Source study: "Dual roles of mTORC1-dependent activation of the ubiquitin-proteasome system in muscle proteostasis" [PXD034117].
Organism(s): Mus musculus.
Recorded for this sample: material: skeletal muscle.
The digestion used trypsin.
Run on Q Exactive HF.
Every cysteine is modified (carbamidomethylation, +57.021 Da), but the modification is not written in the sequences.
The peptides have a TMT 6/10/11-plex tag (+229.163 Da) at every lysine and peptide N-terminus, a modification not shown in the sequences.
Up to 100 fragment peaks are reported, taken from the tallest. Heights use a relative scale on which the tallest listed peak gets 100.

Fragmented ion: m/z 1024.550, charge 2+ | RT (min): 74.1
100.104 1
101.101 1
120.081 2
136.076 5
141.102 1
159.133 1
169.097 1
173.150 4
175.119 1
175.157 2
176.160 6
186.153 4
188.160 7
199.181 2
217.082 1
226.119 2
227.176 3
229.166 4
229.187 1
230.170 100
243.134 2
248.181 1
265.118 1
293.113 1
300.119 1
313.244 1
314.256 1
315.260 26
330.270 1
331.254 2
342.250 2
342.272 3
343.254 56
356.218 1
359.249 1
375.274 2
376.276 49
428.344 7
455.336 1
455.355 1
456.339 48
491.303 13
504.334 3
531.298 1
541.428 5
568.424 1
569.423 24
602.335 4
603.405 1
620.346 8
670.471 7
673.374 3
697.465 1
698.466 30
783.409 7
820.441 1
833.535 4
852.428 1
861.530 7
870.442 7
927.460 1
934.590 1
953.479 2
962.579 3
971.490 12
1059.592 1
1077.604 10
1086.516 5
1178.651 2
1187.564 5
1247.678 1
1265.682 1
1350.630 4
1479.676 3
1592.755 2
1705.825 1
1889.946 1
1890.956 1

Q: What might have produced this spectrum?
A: LLLEYTDTSYEDK, confident

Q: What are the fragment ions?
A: 376.276 y1; 491.303 y2; 620.346 y3; 783.409 y4; 870.442 y5; 971.490 y6; 1086.516 y7; 1187.564 y8; 1350.630 y9; 1479.676 y10; 1592.755 y11; 1705.825 y12; 343.254 b1; 456.339 b2; 569.423 b3; 698.466 b4; 861.530 b5; 962.579 b6; 1077.604 b7; 1178.651 b8; 1265.682 b9; 359.249 y1-NH3; 602.335 y3-H2O; 852.428 y5-H2O; 953.479 y6-H2O; 1059.592 b7-H2O; 1247.678 b9-H2O; 315.260 a1; 428.344 a2; 541.428 a3; 670.471 a4; 833.535 a5; 199.181 internal-LL-CO; 217.082 internal-TD; 227.176 internal-LL; 243.134 internal-LE; 265.118 internal-YT; 293.113 internal-EY; 356.218 internal-LLE; 136.076 immonium Y; 230.170 whole tag